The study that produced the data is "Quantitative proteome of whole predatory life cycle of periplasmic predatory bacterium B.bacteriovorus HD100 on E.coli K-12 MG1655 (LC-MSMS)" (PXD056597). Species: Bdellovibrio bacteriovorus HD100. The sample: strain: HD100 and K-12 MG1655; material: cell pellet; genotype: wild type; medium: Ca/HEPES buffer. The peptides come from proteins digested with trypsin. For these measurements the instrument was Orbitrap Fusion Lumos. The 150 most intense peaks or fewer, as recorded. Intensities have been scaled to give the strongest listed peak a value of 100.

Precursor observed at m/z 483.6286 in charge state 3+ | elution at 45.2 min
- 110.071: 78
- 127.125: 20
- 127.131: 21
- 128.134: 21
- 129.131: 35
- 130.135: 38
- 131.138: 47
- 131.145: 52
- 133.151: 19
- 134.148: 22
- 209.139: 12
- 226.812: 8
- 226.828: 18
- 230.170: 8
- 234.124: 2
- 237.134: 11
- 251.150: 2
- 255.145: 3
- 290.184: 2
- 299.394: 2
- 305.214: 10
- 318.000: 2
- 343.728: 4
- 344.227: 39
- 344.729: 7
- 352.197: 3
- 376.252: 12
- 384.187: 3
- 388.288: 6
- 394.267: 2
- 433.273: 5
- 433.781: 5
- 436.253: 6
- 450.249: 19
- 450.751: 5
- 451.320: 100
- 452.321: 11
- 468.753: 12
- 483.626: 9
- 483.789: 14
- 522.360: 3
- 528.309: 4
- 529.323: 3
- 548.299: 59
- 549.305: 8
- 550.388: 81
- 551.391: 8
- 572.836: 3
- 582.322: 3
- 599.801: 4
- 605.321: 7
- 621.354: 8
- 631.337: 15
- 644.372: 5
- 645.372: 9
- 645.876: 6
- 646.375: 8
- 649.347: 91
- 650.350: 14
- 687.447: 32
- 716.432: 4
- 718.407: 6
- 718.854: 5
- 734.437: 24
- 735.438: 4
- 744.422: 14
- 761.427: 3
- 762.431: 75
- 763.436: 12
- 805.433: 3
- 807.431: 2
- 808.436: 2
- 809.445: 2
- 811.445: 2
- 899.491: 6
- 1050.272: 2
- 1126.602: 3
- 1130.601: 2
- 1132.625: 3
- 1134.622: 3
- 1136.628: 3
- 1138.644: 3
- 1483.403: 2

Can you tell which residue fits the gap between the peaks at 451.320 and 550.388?
The step is 99.068; valine (V) has residue mass 99.068 and matches it.

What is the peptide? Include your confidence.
{"[TMTpro]-AGDTIHVK[TMTpro]": "99%"}

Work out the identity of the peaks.
451.320 (y1) | 649.347 (b4) | 550.388 (y2) | 110.071 (immonium H) | 762.431 (b5) | 548.299 (b3) | 131.145 (reporter) | 131.138 (reporter) | 344.227 (y3++) | 130.135 (reporter) | 129.131 (reporter) | 687.447 (y3) | 734.437 (a5) | 134.148 (reporter) | 127.131 (reporter) | 128.134 (reporter) | 127.125 (reporter) | 450.249 (b6++) | 133.151 (reporter) | 631.337 (b4-H2O) | 744.422 (b5-H2O) | 650.350 (b4 isotope) | 209.139 (int HV-CO) | 376.252 (b1) | 763.436 (b5 isotope) | 452.321 (y1 isotope) | 237.134 (int HV) | 305.214 (tag ion) | 483.626 (prec+++) | 551.391 (y2 isotope) | 549.305 (b3 isotope) | 621.354 (a4) | 344.729 (y3++ isotope) | 899.491 (b6) | 450.751 (b6++ isotope) | 433.273 (b2) | 735.438 (a5 isotope) | 528.309 (y7-H2O++) | 352.197 (int TIH) | 251.150 (int IH)